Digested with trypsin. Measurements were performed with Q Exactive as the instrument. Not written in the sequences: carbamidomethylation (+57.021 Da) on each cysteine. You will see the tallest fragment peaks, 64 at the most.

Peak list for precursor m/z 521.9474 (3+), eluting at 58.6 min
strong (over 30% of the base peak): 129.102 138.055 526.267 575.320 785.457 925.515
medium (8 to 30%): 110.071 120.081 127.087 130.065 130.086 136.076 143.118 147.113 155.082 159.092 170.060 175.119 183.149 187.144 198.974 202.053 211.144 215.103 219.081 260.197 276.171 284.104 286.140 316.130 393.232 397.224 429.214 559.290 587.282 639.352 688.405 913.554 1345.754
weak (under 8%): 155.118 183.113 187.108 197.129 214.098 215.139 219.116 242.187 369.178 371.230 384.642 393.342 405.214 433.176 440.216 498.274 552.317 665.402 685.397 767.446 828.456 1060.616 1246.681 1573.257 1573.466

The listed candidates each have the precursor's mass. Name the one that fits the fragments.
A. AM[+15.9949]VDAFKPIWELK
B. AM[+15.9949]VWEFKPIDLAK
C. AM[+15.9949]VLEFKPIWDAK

A; AM[+15.9949]VDAFKPIWELK. Matching b and y ions: 12 for A, 5 for B and 4 for C.

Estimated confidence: 0.99
Identified fragments:
120.081 immonium F
129.102 y1-H2O
130.086 y1-NH3
147.113 y1
155.082 b2-CH4SO
159.092 immonium W
219.081 b2
242.187 y2-H2O
260.197 y2
286.140 int(VDA)
369.178 b4-CH4SO
371.230 y3-H2O
393.232 y6^2+
397.224 int(PIW)
429.214 int(IWE)
433.176 b4
440.216 b5-CH4SO
526.267 int(PIWE)
575.320 y4
587.282 b6-CH4SO
639.352 int(PIWEL)
688.405 y5
767.446 y6-H2O
785.457 y6
913.554 y7
925.515 b9-CH4SO
1060.616 y8
1246.681 y10
1345.754 y11